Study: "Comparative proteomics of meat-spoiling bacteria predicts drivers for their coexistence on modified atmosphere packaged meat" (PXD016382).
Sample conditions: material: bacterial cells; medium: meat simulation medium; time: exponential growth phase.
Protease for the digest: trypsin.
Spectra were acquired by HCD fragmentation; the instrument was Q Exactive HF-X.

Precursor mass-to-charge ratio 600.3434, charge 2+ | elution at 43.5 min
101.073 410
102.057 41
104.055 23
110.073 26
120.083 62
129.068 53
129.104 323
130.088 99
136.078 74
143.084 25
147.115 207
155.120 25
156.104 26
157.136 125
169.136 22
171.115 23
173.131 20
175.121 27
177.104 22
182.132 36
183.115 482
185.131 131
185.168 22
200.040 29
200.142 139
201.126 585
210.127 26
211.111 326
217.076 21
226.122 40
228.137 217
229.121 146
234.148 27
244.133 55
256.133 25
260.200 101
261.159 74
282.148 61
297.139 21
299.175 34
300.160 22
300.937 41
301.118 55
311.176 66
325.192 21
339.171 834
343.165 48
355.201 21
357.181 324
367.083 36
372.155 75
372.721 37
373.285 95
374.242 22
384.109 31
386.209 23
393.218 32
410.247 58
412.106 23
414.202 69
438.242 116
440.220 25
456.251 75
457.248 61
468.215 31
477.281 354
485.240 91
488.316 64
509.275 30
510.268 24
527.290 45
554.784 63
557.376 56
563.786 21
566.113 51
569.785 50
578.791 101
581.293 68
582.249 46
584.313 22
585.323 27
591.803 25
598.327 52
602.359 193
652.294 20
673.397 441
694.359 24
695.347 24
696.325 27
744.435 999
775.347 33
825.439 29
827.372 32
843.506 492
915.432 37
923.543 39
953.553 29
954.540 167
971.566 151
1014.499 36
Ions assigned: 101.073 (imm(Q)) | 102.057 (a1) | 129.104 (y1-18) | 130.088 (y1-17) | 143.084 (internal AA) | 147.115 (y1) | 171.115 (internal VA) | 200.142 (internal VQ-28) | 201.126 (a2) | 211.111 (b2-18) | 228.137 (internal VQ) | 229.121 (b2) | 260.200 (y2) | 299.175 (internal QVA) | 301.118 (internal AND) | 339.171 (b3-18) | 343.165 (internal NDL) | 357.181 (b3) | 372.155 (internal AAND) | 372.721 (y7^2) | 373.285 (y3) | 414.202 (internal ANDL) | 438.242 (b4-18) | 456.251 (b4) | 477.281 (y9-18^2) | 488.316 (y4) | 509.275 (b5-18) | 510.268 (b5-17) | 527.290 (b5) | 598.327 (b6) | 602.359 (y5) | 673.397 (y6) | 694.359 (b7-18) | 695.347 (b7-17) | 744.435 (y7) | 843.506 (y8) | 953.553 (y9-18) | 954.540 (y9-17) | 971.566 (y9)
Putative IDs:
#1 EVQVAANDLLK - firm
Modified residues: none
Chemical formula: C52H90N14O18
Bond coverage: 9 of 10
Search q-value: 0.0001
Protein match: Ribosomal protein L11 methyltransferase (prmA, A0AAW8RA66)
Observed mass: 1198.672 Da
Residues whose order the peaks leave open: E1-V2